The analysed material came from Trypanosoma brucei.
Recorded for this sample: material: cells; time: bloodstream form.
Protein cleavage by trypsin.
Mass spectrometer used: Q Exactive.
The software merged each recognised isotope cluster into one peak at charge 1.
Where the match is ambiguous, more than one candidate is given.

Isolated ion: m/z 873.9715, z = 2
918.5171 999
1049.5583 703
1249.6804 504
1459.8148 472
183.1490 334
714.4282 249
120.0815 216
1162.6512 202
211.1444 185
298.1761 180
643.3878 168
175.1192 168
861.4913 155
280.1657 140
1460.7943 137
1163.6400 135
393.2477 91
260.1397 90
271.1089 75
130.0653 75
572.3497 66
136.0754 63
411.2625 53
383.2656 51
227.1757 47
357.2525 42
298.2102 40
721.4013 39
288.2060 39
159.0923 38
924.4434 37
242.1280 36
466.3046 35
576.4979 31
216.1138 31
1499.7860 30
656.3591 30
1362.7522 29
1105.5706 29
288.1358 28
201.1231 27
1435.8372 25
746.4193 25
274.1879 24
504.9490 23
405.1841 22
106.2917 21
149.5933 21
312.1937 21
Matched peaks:
ion	m/z
y(1)	175.1192
y(2)	288.2060
y(5)	572.3497
y(6)	643.3878
y(7)	714.4282
y(8)	861.4913
y(9)	918.5171
y(10)	1049.5583
y(11)	1162.6512
y(12)	1249.6804
y(13)	1362.7522
y(14)	1459.8148
b(2)	288.1358
y(14)-H2O++	721.4013
a(2)	260.1397
internal PL-CO	183.1490
internal LS	201.1231
internal PL	211.1444
internal LL	227.1757
internal PLS-H2O	280.1657
internal PLS	298.1761
internal TPL	312.1937
internal PLSL	411.2625
immonium F	120.0815
immonium W	159.0923
Suggested sequence: WTPLSLMGFAAGNLLR
Conf.: very high
Mods: none; Chemical formula: C81H127N21O20S; Calculated monoisotopic mass: 1745.9287 Da; Mass error: -0.1 ppm; Intensity explained: 82%; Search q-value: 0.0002; Observed mass: 1745.928 Da; Order not fixed by the main ion series: W1-T2, G12-L14